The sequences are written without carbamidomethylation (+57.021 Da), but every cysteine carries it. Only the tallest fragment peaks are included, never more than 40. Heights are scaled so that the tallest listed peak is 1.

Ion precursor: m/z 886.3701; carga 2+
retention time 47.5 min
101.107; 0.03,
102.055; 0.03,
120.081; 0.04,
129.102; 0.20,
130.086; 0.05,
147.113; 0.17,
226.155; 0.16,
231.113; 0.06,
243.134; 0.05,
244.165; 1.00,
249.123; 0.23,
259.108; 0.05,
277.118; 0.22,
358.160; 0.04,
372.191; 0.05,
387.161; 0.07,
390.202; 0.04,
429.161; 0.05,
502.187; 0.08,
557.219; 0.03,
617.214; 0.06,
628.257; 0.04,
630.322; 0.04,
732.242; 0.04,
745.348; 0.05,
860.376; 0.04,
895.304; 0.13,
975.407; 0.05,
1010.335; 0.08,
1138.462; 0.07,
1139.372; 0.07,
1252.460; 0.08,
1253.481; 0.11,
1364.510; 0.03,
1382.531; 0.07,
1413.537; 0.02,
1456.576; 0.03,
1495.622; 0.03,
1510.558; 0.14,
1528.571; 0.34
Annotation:
* 147.113 = y1
* 244.165 = y2
* 630.322 = y5
* 745.348 = y6
* 860.376 = y7
* 975.407 = y8
* 1138.462 = y9
* 1253.481 = y10
* 1382.531 = y11
* 1495.622 = y12
* 277.118 = b2
* 390.202 = b3
* 1413.537 = b11
* 1528.571 = b12
* 129.102 = y1-H2O
* 130.086 = y1-NH3
* 226.155 = y2-H2O
* 1364.510 = y11-H2O
* 259.108 = b2-H2O
* 372.191 = b3-H2O
* 1510.558 = b12-H2O
* 102.055 = a1
* 249.123 = a2
* 243.134 = int. LE
* 358.160 = int. LED
* 387.161 = int. DDR
* 502.187 = int. DDDR
* 101.107 = K immonium
* 120.081 = F immonium
Putative peptide: EFLEDYDDDRDDPK (0.99)
Modifications: none
Elemental formula: C75H106N18O32
Precursor mass error: +2.0 ppm
Share of listed intensity explained: 84%
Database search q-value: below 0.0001
Species: Homo sapiens
Measured neutral mass: 1770.726 Da
Order taken from the database: E1-F2, R10-D11

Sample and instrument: Taxon: Homo sapiens. Sample conditions: strain: VCaP; material: prostate cancer cell line. The proteins were cleaved with trypsin. Mass spectrometer: Q Exactive Plus. Fragmentation method: HCD.